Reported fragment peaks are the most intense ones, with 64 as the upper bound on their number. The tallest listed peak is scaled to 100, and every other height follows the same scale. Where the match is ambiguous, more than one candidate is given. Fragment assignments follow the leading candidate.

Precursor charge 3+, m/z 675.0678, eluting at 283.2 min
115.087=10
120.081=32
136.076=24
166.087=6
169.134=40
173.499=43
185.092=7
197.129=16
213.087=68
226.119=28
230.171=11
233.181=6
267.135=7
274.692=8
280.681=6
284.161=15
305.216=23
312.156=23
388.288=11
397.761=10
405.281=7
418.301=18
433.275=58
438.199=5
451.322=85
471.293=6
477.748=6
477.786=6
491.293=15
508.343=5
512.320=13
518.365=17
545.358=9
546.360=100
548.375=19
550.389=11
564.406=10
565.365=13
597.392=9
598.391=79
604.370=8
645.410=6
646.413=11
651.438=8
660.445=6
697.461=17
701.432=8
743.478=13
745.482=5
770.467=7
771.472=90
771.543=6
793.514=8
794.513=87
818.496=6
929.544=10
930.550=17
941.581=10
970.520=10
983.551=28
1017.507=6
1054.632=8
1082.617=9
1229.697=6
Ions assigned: 451.322: y1 +K(+304.21), 598.391: y2 +F, 697.461: y3 +V, 794.513: y4 +P, 397.761: y4 2+, 941.581: y5 +F, 471.293: y5 2+, 433.275: b1 +(+304.21)-Q, 546.360: b2 +L, 771.472: b4 +PQ, 983.551: b6 +PD, 1082.617: b7 +V, 1229.697: b8 +F, 512.320: y6-NH3 2+, 405.281: a1, 518.365: a2, 743.478: a4, 1054.632: a7, 169.134: internal PV-CO, 185.092: internal PD-CO, 197.129: internal PV, 213.087: internal PD, 226.119: internal PQ, 312.156: internal PDV, 438.199: internal PQPD, 120.081: imm. F, 305.216: whole tag
Best hit: (+304.21)-QLPQPDVFPVFK(+304.21), very strong, 99%
Modified residues: a TMTpro tag on the N-terminus and a TMTpro tag on K12
Protein: Protein AATF (Aatf, Q9JKX4)
Protein positions: 220-231
Organism: Mus musculus
Measured neutral mass: 2022.182 Da

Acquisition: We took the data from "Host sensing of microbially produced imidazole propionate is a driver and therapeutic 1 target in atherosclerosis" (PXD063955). Material from Mus musculus was analysed. The digestion used trypsin. For these measurements the instrument was Orbitrap Fusion and fragmentation was done by HCD.